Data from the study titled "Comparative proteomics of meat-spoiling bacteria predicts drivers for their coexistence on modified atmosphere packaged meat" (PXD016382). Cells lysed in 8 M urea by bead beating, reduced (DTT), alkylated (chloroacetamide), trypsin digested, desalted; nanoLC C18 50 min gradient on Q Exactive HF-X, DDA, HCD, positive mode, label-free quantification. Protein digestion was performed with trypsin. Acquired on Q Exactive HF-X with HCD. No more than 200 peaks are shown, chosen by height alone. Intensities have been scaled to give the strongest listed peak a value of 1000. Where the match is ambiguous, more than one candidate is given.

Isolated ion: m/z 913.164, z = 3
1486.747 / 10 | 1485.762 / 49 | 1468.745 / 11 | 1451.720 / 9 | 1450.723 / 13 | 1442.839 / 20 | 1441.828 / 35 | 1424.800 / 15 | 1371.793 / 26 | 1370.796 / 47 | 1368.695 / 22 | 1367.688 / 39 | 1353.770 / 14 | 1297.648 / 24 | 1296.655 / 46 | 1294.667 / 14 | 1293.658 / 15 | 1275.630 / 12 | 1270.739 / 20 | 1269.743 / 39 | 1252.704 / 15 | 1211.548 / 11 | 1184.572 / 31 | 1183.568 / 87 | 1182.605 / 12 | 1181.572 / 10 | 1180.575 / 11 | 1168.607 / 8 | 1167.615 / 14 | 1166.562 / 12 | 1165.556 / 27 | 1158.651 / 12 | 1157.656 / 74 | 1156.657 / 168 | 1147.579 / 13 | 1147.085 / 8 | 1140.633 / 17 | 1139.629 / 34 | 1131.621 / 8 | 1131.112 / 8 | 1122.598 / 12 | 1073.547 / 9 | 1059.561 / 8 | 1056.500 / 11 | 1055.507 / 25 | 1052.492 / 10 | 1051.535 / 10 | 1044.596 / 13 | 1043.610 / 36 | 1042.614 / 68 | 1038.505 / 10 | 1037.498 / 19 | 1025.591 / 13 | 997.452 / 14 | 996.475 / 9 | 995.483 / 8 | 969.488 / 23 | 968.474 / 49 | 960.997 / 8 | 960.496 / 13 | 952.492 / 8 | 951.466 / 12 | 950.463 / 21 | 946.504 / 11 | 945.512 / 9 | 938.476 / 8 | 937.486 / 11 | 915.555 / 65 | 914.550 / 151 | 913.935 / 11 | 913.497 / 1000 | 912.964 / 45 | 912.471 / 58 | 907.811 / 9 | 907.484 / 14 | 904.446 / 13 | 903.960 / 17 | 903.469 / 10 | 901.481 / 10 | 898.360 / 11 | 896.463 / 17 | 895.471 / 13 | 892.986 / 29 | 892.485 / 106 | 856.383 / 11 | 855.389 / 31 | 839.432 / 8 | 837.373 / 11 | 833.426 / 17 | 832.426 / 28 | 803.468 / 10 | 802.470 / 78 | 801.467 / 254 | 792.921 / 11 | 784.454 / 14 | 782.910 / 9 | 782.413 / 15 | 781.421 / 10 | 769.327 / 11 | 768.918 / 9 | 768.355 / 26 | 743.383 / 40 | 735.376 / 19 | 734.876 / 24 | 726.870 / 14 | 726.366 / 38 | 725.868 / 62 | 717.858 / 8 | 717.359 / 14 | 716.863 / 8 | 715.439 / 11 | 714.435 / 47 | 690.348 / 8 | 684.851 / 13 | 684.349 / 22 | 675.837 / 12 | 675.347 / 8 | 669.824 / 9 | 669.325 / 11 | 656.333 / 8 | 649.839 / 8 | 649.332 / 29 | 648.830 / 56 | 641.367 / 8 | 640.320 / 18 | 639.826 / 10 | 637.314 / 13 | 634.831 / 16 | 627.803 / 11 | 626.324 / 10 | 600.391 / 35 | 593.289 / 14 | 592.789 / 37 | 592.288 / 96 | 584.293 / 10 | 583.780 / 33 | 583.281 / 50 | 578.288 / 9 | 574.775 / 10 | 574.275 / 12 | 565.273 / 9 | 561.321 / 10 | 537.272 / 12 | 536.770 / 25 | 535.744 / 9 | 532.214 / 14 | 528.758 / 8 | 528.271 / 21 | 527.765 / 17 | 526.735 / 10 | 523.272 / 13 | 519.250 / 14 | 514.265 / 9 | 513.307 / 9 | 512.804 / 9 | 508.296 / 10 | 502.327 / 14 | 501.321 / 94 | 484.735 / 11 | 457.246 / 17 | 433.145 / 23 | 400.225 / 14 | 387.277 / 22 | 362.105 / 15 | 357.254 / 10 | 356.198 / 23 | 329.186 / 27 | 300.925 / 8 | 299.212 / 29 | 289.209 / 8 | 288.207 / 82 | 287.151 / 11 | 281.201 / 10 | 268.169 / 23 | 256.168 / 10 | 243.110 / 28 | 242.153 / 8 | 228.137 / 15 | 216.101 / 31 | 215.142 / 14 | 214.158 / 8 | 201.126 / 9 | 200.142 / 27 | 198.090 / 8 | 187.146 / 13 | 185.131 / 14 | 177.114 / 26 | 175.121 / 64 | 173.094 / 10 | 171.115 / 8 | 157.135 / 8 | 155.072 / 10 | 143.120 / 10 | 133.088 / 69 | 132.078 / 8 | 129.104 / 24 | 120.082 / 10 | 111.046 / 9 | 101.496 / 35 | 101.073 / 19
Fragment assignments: 175.121 = y1 +R, 288.207 = y2 +L, 387.277 = y3 +V, 501.321 = y4 +N, 600.391 = y5 +V, 714.435 = y6 +N, 801.467 = y7 +S, 1042.614 = y9 +QI, 1156.657 = y10 +N, 1269.743 = y11 +L, 1370.796 = y12 +T, 1441.828 = y13 +A, 185.131 = b2 +IA, 523.272 = b5 +SNH, 637.314 = b6 +N, 768.355 = b7 +M, 855.389 = b8 +S, 968.474 = b9 +L, 1055.507 = b10 +S, 1183.568 = b11 +Q, 592.288 = b11 2+, 1296.655 = b12 +I, 648.830 = b12 2+, 1367.688 = b13 +A, 684.349 = b13 2+, 1468.745 = b14 +T, 734.876 = b14 2+, 1025.591 = y9-NH3, 512.804 = y9-H2O 2+, 1139.629 = y10-NH3, 1353.770 = y12-NH3, 1424.800 = y13-NH3, 837.373 = b8-H2O, 950.463 = b9-H2O, 1037.498 = b10-H2O, 519.250 = b10-H2O 2+, 1165.556 = b11-H2O, 583.281 = b11-H2O 2+, 639.826 = b12-H2O 2+, 640.320 = b12-NH3 2+, 675.347 = b13-H2O 2+, 675.837 = b13-NH3 2+, 1450.723 = b14-H2O, 725.868 = b14-H2O 2+, 782.413 = b15-H2O 2+, 839.432 = b16-H2O 2+, 903.469 = b17-H2O 2+, 903.960 = b17-NH3 2+, 960.496 = b18-NH3 2+, 157.135 = a2, 907.484 = parent-NH3 3+, 173.094 = internal AT, 187.146 = internal TL-CO, 198.090 = internal SQ-H2O, 200.142 = internal LN-CO, 201.126 = internal SL, 214.158 = internal QI-CO, 215.142 = internal TL, 216.101 = internal SQ, 228.137 = internal LN, 242.153 = internal QI, 243.110 = internal NQ, 329.186 = internal LSQ, 356.198 = internal LNQ, 400.225 = internal SQIA, 457.246 = internal TLNQ, 101.073 = imm(Q), 289.209 = y2 isotope, 502.327 = y4 isotope, 513.307 = y9-H2O 2+ isotope, 583.780 = b11-H2O 2+ isotope, 592.789 = b11 2+ isotope, 593.289 = b11 2+ 2nd isotope, 649.332 = b12 2+ isotope, 649.839 = b12 2+ 2nd isotope, 684.851 = b13 2+ isotope, 715.439 = y6 isotope, 726.366 = b14-H2O 2+ isotope, 726.870 = b14-H2O 2+ 2nd isotope, 735.376 = b14 2+ isotope, 782.910 = b15-H2O 2+ isotope, 802.470 = y7 isotope, 803.468 = y7 2nd isotope, 907.811 = parent-NH3 3+ isotope, 951.466 = b9-H2O isotope, 960.997 = b18-NH3 2+ isotope, 1038.505 = b10-H2O isotope, 1043.610 = y9 isotope, 1140.633 = y10-NH3 isotope, 1157.656 = y10 isotope, 1158.651 = y10 2nd isotope, 1166.562 = b11-H2O isotope, 1184.572 = b11 isotope, 1270.739 = y11 isotope, 1297.648 = b12 isotope, 1368.695 = b13 isotope, 1371.793 = y12 isotope, 1442.839 = y13 isotope, 1451.720 = b14-H2O isotope
What it could be:
- IASNHNMSLSQIATLNQISNVNVLR (near certain)
Calculated mass: 2736.4341 Da; Bonds covered: 20 of 24; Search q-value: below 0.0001; Neutral mass: 2736.470 Da